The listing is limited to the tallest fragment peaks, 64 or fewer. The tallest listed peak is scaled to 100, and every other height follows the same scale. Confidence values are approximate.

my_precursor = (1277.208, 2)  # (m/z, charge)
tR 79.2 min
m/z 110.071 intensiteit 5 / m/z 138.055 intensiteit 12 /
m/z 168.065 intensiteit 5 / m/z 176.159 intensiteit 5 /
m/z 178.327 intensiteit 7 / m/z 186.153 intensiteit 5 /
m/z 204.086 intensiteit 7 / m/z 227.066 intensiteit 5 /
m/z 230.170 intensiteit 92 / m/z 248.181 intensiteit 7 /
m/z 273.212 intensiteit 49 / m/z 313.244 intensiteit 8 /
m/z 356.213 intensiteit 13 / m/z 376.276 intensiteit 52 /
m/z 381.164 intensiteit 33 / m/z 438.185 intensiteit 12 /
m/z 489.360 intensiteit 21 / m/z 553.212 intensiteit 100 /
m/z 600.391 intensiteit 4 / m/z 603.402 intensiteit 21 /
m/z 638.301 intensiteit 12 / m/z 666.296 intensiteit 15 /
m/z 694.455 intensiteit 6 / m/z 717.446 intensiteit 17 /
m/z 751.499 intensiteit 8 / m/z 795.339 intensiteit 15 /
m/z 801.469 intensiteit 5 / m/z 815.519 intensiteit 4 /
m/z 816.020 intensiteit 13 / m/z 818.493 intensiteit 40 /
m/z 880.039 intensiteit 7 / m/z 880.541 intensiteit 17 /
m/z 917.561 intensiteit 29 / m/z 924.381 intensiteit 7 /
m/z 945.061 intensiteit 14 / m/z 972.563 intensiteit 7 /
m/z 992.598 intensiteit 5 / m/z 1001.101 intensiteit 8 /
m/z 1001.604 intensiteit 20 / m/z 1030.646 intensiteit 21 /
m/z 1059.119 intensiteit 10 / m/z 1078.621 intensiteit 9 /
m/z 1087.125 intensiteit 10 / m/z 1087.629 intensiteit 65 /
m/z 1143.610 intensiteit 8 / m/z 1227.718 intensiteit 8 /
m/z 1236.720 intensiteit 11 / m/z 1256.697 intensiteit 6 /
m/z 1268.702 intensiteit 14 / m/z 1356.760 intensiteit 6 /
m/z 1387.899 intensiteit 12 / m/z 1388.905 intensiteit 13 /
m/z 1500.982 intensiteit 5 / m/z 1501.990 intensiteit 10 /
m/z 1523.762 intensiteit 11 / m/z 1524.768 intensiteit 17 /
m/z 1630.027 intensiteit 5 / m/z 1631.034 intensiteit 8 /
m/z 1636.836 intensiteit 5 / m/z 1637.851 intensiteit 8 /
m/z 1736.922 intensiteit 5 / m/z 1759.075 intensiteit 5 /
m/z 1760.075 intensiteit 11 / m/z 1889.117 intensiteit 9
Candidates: {"(+229.16)-C(+47.98)GDLEEELK(+229.16)IVTNNLK(+229.16)": "90%"}
Modified residues: a TMT 6/10/11-plex tag on the N-terminus, trioxidation on C1, a TMT 6/10/11-plex tag on K9 and a TMT 6/10/11-plex tag on K16
Molecular formula: C101[13C]12H192N23[15N]3O37S
Calculated mass: 2552.3976 Da
Share of listed intensity explained: 65%
Bond coverage: 15 of 15
Taxon: Mus musculus
Neutral mass: 2552.401 Da
Order not shown by the fragments: none
Peak labels:
230.170 whole tag
376.276 y1
381.164 b1
438.185 b2
489.360 y2
553.212 b3
600.391 internal ELK(+229.16)
603.402 y3
638.301 a4
666.296 b4
694.455 y8++
717.446 y4
795.339 b5
801.469 y5-NH3
815.519 y10++
818.493 y5
880.039 y11++
917.561 y6
924.381 b6
992.598 y13-NH3++
1001.101 y13++
1030.646 y7
1078.621 y15-NH3++
1087.125 y15++
1268.702 parent-NH3++
1387.899 y8
1388.905 y8 isotope
1500.982 y9
1523.762 b9
1524.768 b9 isotope
1630.027 y10
1631.034 y10 isotope
1636.836 b10
1637.851 b10 isotope
1759.075 y11

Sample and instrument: Sampled organism(s): Mus musculus. Sample conditions: strain: C57BL/6J; material: quadriceps muscle; extract: TiO2 phosphopeptide enrichment (acetyl-lysine flow-through); sex: female; mixed groups: young, aged, aged + Corylin, pooled reference. The digesting enzyme was trypsin. The measurements were made on Orbitrap Fusion Lumos.